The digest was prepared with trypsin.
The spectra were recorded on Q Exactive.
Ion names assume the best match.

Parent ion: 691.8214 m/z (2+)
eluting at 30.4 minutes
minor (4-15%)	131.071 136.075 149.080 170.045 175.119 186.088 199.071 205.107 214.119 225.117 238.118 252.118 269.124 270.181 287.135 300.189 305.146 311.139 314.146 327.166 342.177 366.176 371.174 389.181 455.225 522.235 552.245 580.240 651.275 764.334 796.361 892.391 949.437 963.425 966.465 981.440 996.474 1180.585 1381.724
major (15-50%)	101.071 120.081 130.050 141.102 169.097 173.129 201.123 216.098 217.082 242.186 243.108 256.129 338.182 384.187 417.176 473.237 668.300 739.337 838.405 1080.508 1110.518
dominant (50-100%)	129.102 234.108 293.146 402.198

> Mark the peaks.
| m/z | ion |
|---|---|
| 234.108 | y2 |
| 305.146 | y3 |
| 402.198 | y4 |
| 473.237 | y5 |
| 949.437 | y10 |
| 186.088 | b2 |
| 287.135 | b3 |
| 668.300 | b6 |
| 981.440 | b10 |
| 130.050 | y1-NH3 |
| 216.098 | y2-H2O |
| 217.082 | y2-NH3 |
| 384.187 | y4-H2O |
| 455.225 | y5-H2O |
| 269.124 | b3-H2O |
| 417.176 | b4-NH3 |
| 580.240 | b5-NH3 |
| 651.275 | b6-NH3 |
| 764.334 | b8-H2O |
| 892.391 | b9-H2O |
| 963.425 | b10-H2O |
| 101.071 | a1 |
| 141.102 | int. AP-CO |
| 169.097 | int. AP |
| 238.118 | int. PAS-H2O |
| 243.108 | int. GGQ |
| 256.129 | int. PAS |
| 311.139 | int. FY |
| 314.146 | int. AGGQ |
| 327.166 | int. APAS |
| 120.081 | imm. F |
| 136.075 | imm. Y |

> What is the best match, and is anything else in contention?
1. QGTFYAGGQAPASQ 0.99
Probably mixed in: TVVNQVATNDYR [z=2] - y1 175.119, b2 201.123, b3 300.189, y2 338.182, y6 739.337, y7 838.405, y8 966.465, y9 1080.508